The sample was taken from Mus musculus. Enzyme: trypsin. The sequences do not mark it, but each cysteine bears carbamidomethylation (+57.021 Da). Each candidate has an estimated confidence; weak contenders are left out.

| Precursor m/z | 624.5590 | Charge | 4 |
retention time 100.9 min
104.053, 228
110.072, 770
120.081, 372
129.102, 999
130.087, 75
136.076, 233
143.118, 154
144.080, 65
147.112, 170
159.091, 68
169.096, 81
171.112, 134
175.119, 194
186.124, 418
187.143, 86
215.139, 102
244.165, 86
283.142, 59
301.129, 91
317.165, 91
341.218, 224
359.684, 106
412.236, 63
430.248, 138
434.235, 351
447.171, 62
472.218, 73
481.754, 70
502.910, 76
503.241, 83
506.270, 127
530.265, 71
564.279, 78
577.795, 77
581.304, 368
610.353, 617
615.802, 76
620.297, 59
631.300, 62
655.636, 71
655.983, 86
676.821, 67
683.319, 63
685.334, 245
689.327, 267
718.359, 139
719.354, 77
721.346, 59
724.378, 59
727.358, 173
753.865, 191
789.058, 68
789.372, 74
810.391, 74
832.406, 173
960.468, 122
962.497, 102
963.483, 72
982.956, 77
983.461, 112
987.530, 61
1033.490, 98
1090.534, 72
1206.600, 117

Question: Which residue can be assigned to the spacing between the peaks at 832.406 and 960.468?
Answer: The gap equals 128.062 and corresponds to glutamine (Q), which has a residue mass of 128.059.

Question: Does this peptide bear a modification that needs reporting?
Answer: No, there is none to report.

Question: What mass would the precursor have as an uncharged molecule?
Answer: 2494.207 Da, found by subtracting 1.00728 from the m/z and multiplying the difference by 4.

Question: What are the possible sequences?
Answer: MGKITSEELHYFVQNHFTSAR
Confidence: very high, 99%

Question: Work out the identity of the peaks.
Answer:
110.072  imm. H
186.124  GK internal
120.081  imm. F
581.304  y5
434.235  y4
689.327  y17^3
685.334  y11^2
136.076  imm. Y
104.053  imm. M
175.119  y1
753.865  y12^2
832.406  y7
718.359  y6
430.248  b4
960.468  y8
1206.600  y10
983.461  y16^2 isotope
359.684  y6^2
215.139  IT internal
1033.490  y17^2
317.165  b3
301.129  HY internal
187.143  IT-CO internal
503.241  y12^3 isotope
564.279  y5-NH3
982.956  y16^2
502.910  y12^3
472.218  y8-NH3^2
530.265  y9^2
655.636  y16^3
676.821  y11-NH3^2
412.236  b4-H2O
447.171  TSEE internal
620.297  prec-NH3^4

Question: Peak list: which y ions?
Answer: y1, y4, y5, y6, y7, y8, y9, y10, y11, y12, y16 and y17.